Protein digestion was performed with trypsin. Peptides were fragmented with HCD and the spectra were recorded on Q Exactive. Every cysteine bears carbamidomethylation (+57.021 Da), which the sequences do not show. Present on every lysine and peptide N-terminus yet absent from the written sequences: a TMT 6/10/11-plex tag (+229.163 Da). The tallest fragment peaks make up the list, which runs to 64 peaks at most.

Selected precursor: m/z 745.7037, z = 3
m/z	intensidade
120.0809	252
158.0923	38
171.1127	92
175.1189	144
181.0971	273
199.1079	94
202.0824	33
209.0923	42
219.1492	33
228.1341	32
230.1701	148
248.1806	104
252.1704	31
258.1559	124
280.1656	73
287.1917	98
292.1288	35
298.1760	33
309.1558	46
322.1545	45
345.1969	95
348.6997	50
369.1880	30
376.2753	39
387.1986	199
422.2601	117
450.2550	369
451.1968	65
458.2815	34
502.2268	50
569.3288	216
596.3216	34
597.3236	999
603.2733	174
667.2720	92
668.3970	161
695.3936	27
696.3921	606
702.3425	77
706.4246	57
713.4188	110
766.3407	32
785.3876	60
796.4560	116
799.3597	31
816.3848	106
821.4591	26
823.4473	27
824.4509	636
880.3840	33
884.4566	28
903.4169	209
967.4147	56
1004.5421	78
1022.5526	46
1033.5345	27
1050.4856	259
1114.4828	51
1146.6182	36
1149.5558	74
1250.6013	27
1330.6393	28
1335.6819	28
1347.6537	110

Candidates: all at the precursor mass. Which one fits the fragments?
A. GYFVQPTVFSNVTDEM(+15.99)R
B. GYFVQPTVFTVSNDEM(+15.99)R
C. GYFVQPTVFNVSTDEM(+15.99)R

Candidate A, GYFVQPTVFSNVTDEM(+15.99)R. The number of matched b and y ions is 14 for A, 11 for B and 12 for C.

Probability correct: 0.99
Peak identities: 120.0809 (imm. F), 158.0923 (y1-NH3), 171.1127 (internal PT-CO), 175.1189 (y1), 181.0971 (internal PT-H2O), 199.1079 (internal PT), 202.0824 (internal SN), 228.1341 (internal VQ), 230.1701 (tag ion), 258.1559 (y2-CH4SO), 280.1656 (internal PTV-H2O), 287.1917 (b1), 298.1760 (internal PTV), 322.1545 (y2), 387.1986 (y3-CH4SO), 422.2601 (a2), 450.2550 (b2), 451.1968 (y3), 502.2268 (y4-CH4SO), 569.3288 (a3), 597.3236 (b3), 603.2733 (y5-CH4SO), 667.2720 (y5), 668.3970 (a4), 696.3921 (b4), 702.3425 (y6-CH4SO), 766.3407 (y6), 796.4560 (a5), 816.3848 (y7-CH4SO), 824.4509 (b5), 880.3840 (y7), 903.4169 (y8-CH4SO), 967.4147 (y8), 1004.5421 (b7-H2O), 1022.5526 (b7), 1050.4856 (y9-CH4SO), 1114.4828 (y9), 1149.5558 (y10-CH4SO), 1250.6013 (y11-CH4SO), 1347.6537 (y12-CH4SO)